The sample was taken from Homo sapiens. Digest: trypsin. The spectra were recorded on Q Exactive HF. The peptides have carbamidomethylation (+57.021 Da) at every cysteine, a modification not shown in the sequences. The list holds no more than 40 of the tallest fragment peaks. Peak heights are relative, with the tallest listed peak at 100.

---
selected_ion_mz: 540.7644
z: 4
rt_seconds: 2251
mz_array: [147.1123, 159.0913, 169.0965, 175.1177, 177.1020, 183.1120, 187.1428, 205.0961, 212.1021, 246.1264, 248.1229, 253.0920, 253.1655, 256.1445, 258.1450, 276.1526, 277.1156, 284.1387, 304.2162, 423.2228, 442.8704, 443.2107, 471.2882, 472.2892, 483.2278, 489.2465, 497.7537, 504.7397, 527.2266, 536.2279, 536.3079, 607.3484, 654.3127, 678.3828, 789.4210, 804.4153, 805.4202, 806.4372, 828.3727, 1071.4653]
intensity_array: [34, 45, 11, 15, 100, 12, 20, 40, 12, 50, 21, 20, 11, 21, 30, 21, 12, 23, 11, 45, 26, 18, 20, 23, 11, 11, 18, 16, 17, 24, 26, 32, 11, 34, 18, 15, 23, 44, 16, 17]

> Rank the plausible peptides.
GFECKPHSQPWQAALFEK
Reliability: 99%
Other candidates: none found

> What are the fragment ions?
| m/z | ion |
|---|---|
| 147.1123 | y1 |
| 159.0913 | Imm-W |
| 177.1020 | a2 |
| 205.0961 | b2 |
| 256.1445 | int. PW-CO |
| 258.1450 | y2-H2O |
| 276.1526 | y2 |
| 277.1156 | int. FE |
| 284.1387 | int. PW |
| 423.2228 | y3 |
| 527.2266 | b9-H2O^2 |
| 536.2279 | b9^2 |
| 536.3079 | y4 |
| 607.3484 | y5 |
| 678.3828 | y6 |
| 789.4210 | y7-NH3 |
| 806.4372 | y7 |
| 1071.4653 | b9 |

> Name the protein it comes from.
Kallikrein-11 (KLK11, Q9UBX7), residues 57 to 74.

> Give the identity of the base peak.
The peak at m/z 177.1020 is the ion a2, which here means the first 2 residues (GF), charge 1+, minus CO.